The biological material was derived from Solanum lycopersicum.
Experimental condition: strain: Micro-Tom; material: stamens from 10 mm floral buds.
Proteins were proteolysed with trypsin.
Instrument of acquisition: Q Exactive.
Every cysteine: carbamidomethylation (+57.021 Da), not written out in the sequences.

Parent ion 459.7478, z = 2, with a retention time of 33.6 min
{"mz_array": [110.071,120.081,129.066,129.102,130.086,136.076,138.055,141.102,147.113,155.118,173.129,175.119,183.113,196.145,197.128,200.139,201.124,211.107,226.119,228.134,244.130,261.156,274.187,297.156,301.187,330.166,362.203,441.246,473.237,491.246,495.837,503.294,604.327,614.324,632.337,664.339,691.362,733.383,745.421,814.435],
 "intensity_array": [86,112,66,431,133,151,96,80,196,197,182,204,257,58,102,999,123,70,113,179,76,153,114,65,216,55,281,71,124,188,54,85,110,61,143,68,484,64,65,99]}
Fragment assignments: 129.102 -> y1-H2O, 130.086 -> y1-NH3, 147.113 -> y1, 173.129 -> internal LS-CO, 183.113 -> internal LS-H2O, 200.139 -> a2, 201.124 -> internal LS, 211.107 -> b2-NH3, 228.134 -> b2, 244.130 -> y2-NH3, 261.156 -> y2, 297.156 -> b3-H2O, 330.166 -> internal SIE, 362.203 -> y3, 473.237 -> y4-H2O, 491.246 -> y4, 604.327 -> y5, 691.362 -> y6
Candidate peptides:
- NLSIETNK, probability 0.99
Modifications: none | Calculated monoisotopic mass: 917.4818 Da | Intensity explained: 64% | Bonds covered: 6 of 7 | Source protein: Clathrin light chain (LOC101266991, A0A3Q7F4L8) | Location: 170-177 | Taxon: Solanum lycopersicum | Precursor neutral mass: 917.481 Da | Residues the ladder does not order: N1-L2